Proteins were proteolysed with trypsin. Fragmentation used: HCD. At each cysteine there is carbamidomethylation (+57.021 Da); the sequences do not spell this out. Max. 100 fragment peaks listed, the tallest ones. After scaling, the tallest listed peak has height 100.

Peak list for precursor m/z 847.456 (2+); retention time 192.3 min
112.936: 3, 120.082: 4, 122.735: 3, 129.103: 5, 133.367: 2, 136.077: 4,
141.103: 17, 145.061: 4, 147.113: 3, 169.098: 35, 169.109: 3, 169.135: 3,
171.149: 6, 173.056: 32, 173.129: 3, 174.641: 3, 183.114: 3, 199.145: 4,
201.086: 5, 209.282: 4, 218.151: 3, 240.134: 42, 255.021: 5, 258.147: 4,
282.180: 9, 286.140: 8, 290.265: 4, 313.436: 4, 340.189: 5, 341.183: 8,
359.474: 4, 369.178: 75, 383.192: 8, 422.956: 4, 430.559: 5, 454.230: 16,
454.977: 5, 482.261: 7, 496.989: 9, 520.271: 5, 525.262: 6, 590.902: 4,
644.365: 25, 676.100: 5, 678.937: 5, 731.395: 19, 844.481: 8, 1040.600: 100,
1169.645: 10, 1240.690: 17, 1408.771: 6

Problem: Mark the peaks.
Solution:
147.113: y1
644.365: y6
731.395: y7
844.481: y8
1040.600: y10
1169.645: y11
1240.690: y12
1408.771: y14
173.056: b1
286.140: b2
383.192: b3
454.230: b4
525.262: b5
129.103: y1-18
145.061: a1
258.147: a2
141.103: internal PA-28
169.098: internal PA
201.086: internal AE
240.134: internal PAA
282.180: internal LPA
340.189: internal PLE
369.178: internal PAAE

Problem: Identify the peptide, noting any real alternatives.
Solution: (carb)-ELPAAEPVLSPLEGTK
Estimated confidence: very strong, 99%

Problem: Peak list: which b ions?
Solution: b1, b2, b3, b4 and b5.

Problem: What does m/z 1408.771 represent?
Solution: The peak at m/z 1408.771 comes from y14, that is, the last 14 residues (PAAEPVLSPLEGTK), charge 1+.

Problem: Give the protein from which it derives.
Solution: Polymerase delta-interacting protein 3 (POLDIP3, Q9BY77), residues 266 to 281.

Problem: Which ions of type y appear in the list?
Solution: y1, y6, y7, y8, y10, y11, y12 and y14.